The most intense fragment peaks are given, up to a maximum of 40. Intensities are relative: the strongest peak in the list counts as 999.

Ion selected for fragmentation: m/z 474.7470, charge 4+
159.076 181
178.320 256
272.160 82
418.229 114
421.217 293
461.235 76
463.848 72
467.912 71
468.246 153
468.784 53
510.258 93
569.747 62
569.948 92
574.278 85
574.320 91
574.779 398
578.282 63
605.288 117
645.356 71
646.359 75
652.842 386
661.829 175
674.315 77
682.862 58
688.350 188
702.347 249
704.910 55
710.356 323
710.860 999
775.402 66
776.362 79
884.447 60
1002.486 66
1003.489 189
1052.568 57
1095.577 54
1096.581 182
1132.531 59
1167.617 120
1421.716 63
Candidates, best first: {"KLEGC(+57.02)QHVADAIIAEGGK": "highly likely, 90%"}
Modified residues: carbamidomethylation on C5 | Elemental formula: C80H134N24O27S | Calculated monoisotopic mass: 1894.9571 Da | Precursor error: +0.9 ppm
Ions assigned: 461.24: y5, 574.32: y6, 578.28: c10^2, 605.29: b11^2, 661.83: b12^2

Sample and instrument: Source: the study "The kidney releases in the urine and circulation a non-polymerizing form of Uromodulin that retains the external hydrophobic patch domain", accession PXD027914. The peptides result from digestion with trypsin. How were the ions fragmented? By EThcD.